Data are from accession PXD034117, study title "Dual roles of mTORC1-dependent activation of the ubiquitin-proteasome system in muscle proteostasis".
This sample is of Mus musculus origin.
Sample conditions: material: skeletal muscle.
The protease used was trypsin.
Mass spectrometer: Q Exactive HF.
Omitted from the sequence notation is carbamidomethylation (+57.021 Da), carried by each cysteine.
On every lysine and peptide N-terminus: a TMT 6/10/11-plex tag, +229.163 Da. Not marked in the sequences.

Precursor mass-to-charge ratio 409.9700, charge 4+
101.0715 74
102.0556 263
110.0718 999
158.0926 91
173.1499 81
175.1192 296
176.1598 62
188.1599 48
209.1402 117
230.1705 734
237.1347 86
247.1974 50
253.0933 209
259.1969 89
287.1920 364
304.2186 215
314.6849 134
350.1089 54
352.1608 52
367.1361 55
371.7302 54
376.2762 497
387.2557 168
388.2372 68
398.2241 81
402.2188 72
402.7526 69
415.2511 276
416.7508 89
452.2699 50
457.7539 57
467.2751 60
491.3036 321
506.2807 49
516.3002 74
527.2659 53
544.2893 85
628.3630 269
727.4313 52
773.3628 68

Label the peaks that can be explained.
ion	m/z
y1	376.2762
y2	491.3036
y3	628.3630
y3²⁺	314.6849
y4	727.4313
b1	287.1920
b2	415.2511
b3	544.2893
b5	773.3628
b2-NH3	398.2241
b3-NH3	527.2659
a1	259.1969
a2	387.2557
a3	516.3002
int(HV-CO)	209.1402
int(HV)	237.1347
int(DH)	253.0933
int(DHV)	352.1608
int(NDH)	367.1361
imm. Q	101.0715
imm. E	102.0556
imm. H	110.0718
intact tag	230.1705

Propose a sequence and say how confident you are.
GQENDHVHDK - high, 99%